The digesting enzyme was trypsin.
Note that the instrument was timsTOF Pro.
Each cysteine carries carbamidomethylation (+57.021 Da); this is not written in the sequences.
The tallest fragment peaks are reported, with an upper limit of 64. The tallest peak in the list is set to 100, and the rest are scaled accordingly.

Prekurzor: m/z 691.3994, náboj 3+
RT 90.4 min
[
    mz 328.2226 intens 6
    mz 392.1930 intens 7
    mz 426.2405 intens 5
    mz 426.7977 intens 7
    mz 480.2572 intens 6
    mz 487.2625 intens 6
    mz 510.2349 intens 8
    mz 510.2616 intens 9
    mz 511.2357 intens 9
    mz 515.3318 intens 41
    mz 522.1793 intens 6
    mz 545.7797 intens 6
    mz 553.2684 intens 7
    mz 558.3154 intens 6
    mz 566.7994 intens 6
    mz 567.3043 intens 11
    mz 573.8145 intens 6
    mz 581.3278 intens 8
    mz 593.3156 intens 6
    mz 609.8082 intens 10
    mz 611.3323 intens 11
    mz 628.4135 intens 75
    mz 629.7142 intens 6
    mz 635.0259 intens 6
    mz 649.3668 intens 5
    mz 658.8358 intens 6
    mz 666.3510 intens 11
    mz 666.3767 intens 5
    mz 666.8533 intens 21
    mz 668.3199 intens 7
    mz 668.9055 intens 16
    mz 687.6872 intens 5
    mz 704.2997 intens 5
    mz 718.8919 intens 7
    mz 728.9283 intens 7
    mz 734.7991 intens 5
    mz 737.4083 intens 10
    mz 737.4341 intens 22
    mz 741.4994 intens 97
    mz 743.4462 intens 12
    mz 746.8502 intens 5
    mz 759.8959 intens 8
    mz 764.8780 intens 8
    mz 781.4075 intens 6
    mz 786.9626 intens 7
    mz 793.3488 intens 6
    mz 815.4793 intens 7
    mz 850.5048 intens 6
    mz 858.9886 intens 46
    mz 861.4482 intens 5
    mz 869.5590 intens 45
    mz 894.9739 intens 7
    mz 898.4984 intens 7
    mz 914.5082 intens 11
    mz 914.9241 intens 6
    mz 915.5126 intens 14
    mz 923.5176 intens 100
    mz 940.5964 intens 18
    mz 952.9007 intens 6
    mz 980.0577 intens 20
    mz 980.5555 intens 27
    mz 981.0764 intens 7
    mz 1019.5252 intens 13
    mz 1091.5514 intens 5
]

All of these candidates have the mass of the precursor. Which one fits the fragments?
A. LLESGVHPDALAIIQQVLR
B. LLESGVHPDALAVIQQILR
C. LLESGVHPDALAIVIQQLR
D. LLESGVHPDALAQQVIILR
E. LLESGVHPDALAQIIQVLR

LLESGVHPDALAQIIQVLR, choice E.

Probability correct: 0.99
Interpreted peaks:
  515.33 y4
  628.41 y5
  741.50 y6
  869.56 y7
  940.60 y8
  668.91 y12^2
  737.43 y13^2
  786.96 y14^2
  815.48 y15^2
  858.99 y16^2
  923.52 y17^2
  980.06 y18^2
  1019.53 b10
  510.26 b10^2
  566.80 b11^2
  666.35 b13^2
  728.93 y13-NH3^2
  914.51 y17-H2O^2
  581.33 b6-H2O
  593.32 b12-H2O^2
  328.22 a3
  980.56 y18^2+i